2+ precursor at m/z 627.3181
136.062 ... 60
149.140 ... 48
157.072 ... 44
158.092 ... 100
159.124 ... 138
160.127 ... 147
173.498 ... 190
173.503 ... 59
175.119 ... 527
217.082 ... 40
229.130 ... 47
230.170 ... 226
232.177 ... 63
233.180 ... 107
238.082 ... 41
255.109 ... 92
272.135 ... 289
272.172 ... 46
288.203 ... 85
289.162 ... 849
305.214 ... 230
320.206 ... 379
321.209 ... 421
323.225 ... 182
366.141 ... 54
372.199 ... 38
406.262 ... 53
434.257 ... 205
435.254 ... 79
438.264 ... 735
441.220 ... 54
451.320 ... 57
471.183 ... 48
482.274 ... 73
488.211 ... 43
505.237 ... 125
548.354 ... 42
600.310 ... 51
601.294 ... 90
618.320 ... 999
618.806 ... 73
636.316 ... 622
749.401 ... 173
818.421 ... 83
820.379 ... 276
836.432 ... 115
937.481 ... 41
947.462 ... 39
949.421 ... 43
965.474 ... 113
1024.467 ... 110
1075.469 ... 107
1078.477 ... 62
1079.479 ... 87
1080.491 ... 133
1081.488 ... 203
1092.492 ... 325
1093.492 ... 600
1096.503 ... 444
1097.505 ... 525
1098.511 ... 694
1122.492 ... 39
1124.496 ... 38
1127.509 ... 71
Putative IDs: {"[TMTpro]-ESDISENR": "very strong, 99%"}
Modified residues: a TMTpro tag on the N-terminus | Chemical formula: C44[13C]7H85N13[15N]2O21 | Calculated monoisotopic mass: 1252.6220 Da | Precursor error: -0.3 ppm | Matched intensity: 42% | Bond coverage: 6 of 7 | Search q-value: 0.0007 | Taxon: Rattus norvegicus | Neutral mass: 1252.622 Da
Fragment matches: y1 (175.12), y2 (289.16), y4 (505.24), y5 (618.32), y7 (820.38), b1 (434.26), b3 (636.32), b4 (749.40), b5 (836.43), b6 (965.47), y1-NH3 (158.09), y2-NH3 (272.14), y4-NH3 (488.21), y5-H2O (600.31), y5-NH3 (601.29), b5-H2O (818.42), b6-H2O (947.46), a1 (406.26), a6 (937.48), precursor-NH3++ (618.81), tag ion (305.21)

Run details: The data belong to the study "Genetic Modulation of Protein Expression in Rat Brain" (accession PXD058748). Source organism: Rattus norvegicus. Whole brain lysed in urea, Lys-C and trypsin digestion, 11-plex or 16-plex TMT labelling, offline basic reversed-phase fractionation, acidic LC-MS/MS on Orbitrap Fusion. Proteins were subjected to digestion with trypsin. Spectra were recorded on Orbitrap Fusion using HCD fragmentation.